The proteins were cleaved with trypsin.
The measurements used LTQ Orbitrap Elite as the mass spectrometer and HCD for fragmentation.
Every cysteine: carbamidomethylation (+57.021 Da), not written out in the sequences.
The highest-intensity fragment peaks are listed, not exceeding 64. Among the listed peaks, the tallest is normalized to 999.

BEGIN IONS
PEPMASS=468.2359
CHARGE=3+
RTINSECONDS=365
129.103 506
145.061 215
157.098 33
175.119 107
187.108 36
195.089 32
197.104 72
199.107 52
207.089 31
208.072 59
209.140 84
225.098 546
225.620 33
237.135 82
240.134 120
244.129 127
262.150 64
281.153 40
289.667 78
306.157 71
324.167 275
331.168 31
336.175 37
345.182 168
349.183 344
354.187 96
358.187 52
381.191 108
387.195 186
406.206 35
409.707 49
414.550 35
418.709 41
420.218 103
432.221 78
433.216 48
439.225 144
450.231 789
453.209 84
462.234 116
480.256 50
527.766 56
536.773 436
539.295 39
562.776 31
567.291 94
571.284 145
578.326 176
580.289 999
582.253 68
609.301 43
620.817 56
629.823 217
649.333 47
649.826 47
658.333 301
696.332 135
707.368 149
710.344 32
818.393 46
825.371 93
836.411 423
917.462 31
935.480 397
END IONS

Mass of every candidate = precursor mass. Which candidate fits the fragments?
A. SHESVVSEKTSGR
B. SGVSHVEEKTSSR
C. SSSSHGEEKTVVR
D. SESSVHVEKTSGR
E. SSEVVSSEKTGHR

Answer: B

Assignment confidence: 0.99
Ion assignments: y1 (175.119); y2 (262.150); y3 (349.183); y4 (450.231); y4²⁺ (225.620); y5 (578.326); y5²⁺ (289.667); y6 (707.368); y6²⁺ (354.187); y7 (836.411); y7²⁺ (418.709); y8 (935.480); y9²⁺ (536.773); y10²⁺ (580.289); y10³⁺ (387.195); y11²⁺ (629.823); y11³⁺ (420.218); y12²⁺ (658.333); y12³⁺ (439.225); b2 (145.061); b3 (244.129); b6 (567.291); b7 (696.332); b8 (825.371); b10²⁺ (527.766); y4-H2O (432.221); y5-NH3²⁺ (281.153); y6-H2O²⁺ (345.182); y7-H2O (818.393); y7-H2O²⁺ (409.707); y8-H2O (917.462); y11-H2O²⁺ (620.817); y12-H2O²⁺ (649.333); y12-NH3²⁺ (649.826); a6 (539.295); precursor-H2O³⁺ (462.234); internal GV-CO (129.103); internal GV (157.098); internal VS (187.108); internal SH-CO (197.104); internal SH-H2O (207.089); internal HV-CO (209.140); internal SH (225.098); internal HV (237.135); internal VSH-H2O (306.157); internal VSH (324.167); internal GVSH (381.191); internal SHVE (453.209)